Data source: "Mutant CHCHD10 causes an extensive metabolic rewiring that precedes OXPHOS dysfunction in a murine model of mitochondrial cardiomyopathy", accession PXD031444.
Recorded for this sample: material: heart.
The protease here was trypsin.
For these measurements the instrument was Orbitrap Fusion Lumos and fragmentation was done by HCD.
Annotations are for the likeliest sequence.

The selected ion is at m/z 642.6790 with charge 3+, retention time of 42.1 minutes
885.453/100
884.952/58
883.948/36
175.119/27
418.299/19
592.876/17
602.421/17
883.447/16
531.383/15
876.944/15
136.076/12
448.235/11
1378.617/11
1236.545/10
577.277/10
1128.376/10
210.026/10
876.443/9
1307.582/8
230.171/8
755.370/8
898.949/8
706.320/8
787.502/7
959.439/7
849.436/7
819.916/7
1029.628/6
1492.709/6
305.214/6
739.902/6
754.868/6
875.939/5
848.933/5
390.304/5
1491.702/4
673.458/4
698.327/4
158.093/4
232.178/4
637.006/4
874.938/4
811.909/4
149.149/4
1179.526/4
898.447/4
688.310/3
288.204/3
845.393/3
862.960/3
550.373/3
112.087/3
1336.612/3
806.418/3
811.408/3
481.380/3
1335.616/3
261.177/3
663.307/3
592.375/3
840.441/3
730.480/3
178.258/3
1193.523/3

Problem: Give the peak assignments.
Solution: 175.119 [y1 +R]; 288.204 [y2 +L]; 448.235 [y3 +C(cam)]; 577.277 [y4 +E]; 706.320 [y5 +E]; 698.327 [y12++]; 754.868 [y13++ +I]; 418.299 [b1 +(tmtpro)-L]; 531.383 [b2 +I]; 602.421 [b3 +A]; 673.458 [b4 +A]; 730.480 [b5 +G]; 787.502 [b6 +G]; 739.902 [b11++]; 819.916 [b12++ +C(cam)]; 158.093 [y1-NH3]; 688.310 [y5-H2O]; 845.393 [y6-NH3]; 959.439 [y7-NH3]; 1179.526 [y9-NH3]; 1236.545 [y10-NH3]; 1307.582 [y11-NH3]; 1378.617 [y12-NH3]; 1491.702 [y13-NH3]; 811.408 [b12-NH3++]; 390.304 [a1]; 637.006 [prec-NH3+++]; 112.087 [imm R-NH3]; 136.076 [imm Y]; 305.214 [whole tag]; 755.370 [y13++ isotope]; 811.909 [b12-NH3++ isotope]; 1492.709 [y13-NH3 isotope]

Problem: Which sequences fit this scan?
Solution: (tmtpro)-LIAAGGYNREEC(cam)LR
Est. probability: 99%

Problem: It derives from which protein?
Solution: Influenza virus NS1A-binding protein homolog (Ivns1abp, Q920Q8), residues 370 to 383.